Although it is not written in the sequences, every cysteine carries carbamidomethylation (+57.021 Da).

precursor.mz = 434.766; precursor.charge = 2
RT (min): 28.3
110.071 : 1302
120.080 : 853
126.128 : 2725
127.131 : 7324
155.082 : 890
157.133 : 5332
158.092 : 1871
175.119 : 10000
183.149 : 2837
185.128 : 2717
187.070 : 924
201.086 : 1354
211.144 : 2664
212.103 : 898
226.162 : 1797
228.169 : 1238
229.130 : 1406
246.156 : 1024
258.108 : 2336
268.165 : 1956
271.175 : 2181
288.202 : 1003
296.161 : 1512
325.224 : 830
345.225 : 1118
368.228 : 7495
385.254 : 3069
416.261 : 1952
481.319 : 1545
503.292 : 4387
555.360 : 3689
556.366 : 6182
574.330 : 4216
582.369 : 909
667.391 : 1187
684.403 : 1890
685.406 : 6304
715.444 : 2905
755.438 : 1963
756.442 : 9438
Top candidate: IAEGLPLR
Assignment confidence: 99%
Could also be: none found
Theoretical neutral mass: 867.5178 Da
Share of listed intensity explained: 41%
Protein's organism: Actinosynnema pretiosum
Observed mass: 867.517 Da
Residues whose order the peaks leave open: G4-L5
What each peak is: a2 = 157.133, y1-17 = 158.092, y1 = 175.119, b2 = 185.128, int. AEG = 258.108, int. GLP = 268.165, y2-17 = 271.175, y2 = 288.202, b3-18 = 296.161, y3-17 = 368.228, y3 = 385.254, y5 = 555.360, y6 = 684.403, y7 = 755.438

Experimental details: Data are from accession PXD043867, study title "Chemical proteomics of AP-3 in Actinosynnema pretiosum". The biological source of the sample is Actinosynnema pretiosum. The sample: strain: ATCC 31280; material: mycelium cell lysate; genotype: wild type; extract: photoaffinity probe pull-down, streptavidin enrichment; tmt mix: dead-YNE control probe (126) and QG-YNE AP-3 probe (127). The protein sample was treated with trypsin for digestion. The instrument in this experiment was Orbitrap Fusion Lumos; ions were fragmented by HCD.